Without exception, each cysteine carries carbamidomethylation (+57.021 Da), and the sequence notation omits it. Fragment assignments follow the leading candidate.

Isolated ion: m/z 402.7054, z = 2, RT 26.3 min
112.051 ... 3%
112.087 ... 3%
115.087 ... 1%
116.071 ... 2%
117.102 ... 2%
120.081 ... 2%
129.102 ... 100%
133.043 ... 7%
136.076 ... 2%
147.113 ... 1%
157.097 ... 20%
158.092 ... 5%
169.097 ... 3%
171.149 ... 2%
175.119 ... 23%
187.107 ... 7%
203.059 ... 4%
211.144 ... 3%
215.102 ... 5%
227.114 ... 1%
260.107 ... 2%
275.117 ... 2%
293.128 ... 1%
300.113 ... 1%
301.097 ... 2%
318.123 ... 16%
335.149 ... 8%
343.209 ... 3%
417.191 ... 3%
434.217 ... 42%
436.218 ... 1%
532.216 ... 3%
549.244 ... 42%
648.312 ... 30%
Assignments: 112.087 R-NH3 immonium, 129.102 a2, 133.043 C(cam) immonium, 157.097 b2, 158.092 y1-NH3, 175.119 y1, 187.107 int VD-CO, 215.102 int VD, 260.107 int VC, 318.123 y2-NH3, 335.149 y2, 417.191 y3-NH3, 434.217 y3, 532.216 y4-NH3, 549.244 y4, 648.312 y5
Peptide: GVVDVCR
How sure: 0.99
Not ruled out: none in contention
Modifications: only the fixed ones
Formula: C32H57N11O11S
Calculated monoisotopic mass: 803.3960 Da
Share of listed intensity explained: 90%
Termini: one end was not made by the enzyme
Stretches of unproven order: G1-V2

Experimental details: The sample was taken from Mus musculus. Conditions of this sample: strain: CD1; material: plasma; extract: heparin-bound fraction; health: normal pancreas. Protease: trypsin. MS instrument: Q Exactive.